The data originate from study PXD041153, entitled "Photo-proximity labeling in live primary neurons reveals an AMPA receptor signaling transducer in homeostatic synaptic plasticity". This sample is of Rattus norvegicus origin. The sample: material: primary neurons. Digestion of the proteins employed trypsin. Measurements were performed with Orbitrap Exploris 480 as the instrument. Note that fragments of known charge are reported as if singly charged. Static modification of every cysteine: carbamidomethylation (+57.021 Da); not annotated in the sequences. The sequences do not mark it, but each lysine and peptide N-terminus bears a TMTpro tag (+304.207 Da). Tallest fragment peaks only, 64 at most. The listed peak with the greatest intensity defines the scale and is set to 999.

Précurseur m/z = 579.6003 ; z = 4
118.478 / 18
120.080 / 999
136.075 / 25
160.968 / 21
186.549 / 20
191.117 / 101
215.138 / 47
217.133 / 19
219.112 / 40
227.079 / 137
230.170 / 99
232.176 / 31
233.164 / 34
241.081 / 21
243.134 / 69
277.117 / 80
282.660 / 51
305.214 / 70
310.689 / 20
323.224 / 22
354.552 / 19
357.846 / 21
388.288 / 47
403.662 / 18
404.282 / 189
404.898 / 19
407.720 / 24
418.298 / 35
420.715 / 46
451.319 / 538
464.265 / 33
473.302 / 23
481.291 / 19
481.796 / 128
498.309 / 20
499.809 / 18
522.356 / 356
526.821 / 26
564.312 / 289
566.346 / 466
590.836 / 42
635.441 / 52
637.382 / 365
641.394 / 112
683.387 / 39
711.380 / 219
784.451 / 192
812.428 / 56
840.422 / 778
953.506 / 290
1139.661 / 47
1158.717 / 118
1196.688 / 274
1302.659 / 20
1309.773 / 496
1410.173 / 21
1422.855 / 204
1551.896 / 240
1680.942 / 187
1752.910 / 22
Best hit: KEWSGLLEELAK (99%)
Modifications: only the fixed ones; Mass error: +0.1 ppm; Backbone bonds with an ion: 9 of 11; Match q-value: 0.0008; Stretches of unproven order: K1-W3
Marked peaks: whole tag at 305.214 | y_1 at 451.319 | y_2 at 522.356 | b_3++ at 526.821 | y_3 at 635.441 | b_4 at 1139.661 | b_5 at 1196.688 | b_6 at 1309.773 | b_7 at 1422.855 | b_8 at 1551.896 | b_9 at 1680.942